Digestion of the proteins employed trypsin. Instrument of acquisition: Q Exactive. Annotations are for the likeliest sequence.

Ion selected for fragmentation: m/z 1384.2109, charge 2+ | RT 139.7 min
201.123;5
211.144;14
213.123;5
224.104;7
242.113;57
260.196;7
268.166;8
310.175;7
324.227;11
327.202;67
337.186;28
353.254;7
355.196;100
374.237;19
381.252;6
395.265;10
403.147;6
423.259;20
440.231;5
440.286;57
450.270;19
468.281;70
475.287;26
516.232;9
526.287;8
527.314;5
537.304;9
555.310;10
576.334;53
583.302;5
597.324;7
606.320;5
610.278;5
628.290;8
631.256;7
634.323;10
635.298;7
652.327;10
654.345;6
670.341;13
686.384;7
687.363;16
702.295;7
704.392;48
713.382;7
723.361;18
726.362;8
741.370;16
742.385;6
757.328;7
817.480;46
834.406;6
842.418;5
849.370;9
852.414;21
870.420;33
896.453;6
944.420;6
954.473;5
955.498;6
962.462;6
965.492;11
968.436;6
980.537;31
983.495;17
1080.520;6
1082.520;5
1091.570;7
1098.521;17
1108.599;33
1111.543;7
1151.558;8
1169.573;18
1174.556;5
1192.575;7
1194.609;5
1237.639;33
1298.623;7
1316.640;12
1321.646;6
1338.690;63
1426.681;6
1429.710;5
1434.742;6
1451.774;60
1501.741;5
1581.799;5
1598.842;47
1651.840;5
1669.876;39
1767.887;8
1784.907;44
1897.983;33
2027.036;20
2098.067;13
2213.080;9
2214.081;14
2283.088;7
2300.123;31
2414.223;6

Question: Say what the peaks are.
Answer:
260.20 y2
374.24 y3
475.29 y4
576.33 y5
704.39 y6
817.48 y7
980.54 y8
1108.60 y9
1237.64 y10
1338.69 y11
1451.77 y12
1598.84 y13
1669.88 y14
1784.91 y15
1897.98 y16
2027.04 y17
2098.07 y18
2213.08 y19
2300.12 y20
242.11 b3
355.20 b4
468.28 b5
555.31 b6
670.34 b7
741.37 b8
870.42 b9
983.50 b10
1098.52 b11
1169.57 b12
1316.64 b13
1429.71 b14
686.38 y6-H2O
687.36 y6-NH3
1091.57 y9-NH3
1321.65 y11-NH3
1434.74 y12-NH3
1581.80 y13-NH3
1767.89 y15-NH3
2283.09 y20-NH3
224.10 b3-H2O
337.19 b4-H2O
450.27 b5-H2O
537.30 b6-H2O
652.33 b7-H2O
723.36 b8-H2O
852.41 b9-H2O
965.49 b10-H2O
1080.52 b11-H2O
1151.56 b12-H2O
1298.62 b13-H2O
327.20 a4
440.29 a5
527.31 a6
713.38 a8
842.42 a9
201.12 int. IS
211.14 int. PL
268.17 int. GPL
324.23 int. PLI
381.25 int. GPLI
403.15 int. SDAE
526.29 int. PLISD
597.32 int. PLISDA
2214.08 y19 13C

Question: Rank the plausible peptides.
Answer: SGPLISDAELDAFLTEQYLQTTNIK
Assignment confidence: 0.99

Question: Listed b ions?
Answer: b3, b4, b5, b6, b7, b8, b9, b10, b11, b12, b13 and b14.